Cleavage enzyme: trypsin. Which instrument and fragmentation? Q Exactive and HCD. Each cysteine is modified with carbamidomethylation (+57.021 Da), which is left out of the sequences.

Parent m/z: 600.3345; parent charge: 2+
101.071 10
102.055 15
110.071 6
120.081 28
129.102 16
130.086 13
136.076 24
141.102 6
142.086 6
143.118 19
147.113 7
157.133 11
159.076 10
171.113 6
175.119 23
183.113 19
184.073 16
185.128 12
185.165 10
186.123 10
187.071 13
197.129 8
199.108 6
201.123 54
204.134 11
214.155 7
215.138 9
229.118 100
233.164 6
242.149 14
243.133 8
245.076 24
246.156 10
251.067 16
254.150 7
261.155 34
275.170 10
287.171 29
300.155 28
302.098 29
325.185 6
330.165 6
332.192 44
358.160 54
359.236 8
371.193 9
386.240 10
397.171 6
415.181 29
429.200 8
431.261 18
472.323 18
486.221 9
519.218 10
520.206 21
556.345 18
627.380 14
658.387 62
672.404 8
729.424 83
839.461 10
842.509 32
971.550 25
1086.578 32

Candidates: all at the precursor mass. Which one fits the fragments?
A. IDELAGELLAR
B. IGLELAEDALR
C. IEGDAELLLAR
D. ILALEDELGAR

The answer is A, IDELAGELLAR. Match counts for b and y ions: 11 for A, 4 for B, 9 for C and 3 for D.

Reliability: firm
Annotation: 229.118 = b2+ | 729.424 = y7+ | 658.387 = y6+ | 358.160 = b3+ | 201.123 = a2+ | 842.509 = y8+ | 1086.578 = y10+ | 300.155 = int. GEL | 971.550 = y9+ | 245.076 = int. DE | 175.119 = y1+ | 472.323 = y4+ | 102.055 = imm(E) | 242.149 = int. LAG | 187.071 = int. GE | 185.128 = int. LA | 157.133 = int. LA-CO | 159.076 = int. GE-CO | 246.156 = y2+ | 371.193 = int. ELAG | 215.138 = int. EL-CO | 359.236 = y3+ | 429.200 = int. DELA | 243.133 = int. EL | 330.165 = a3+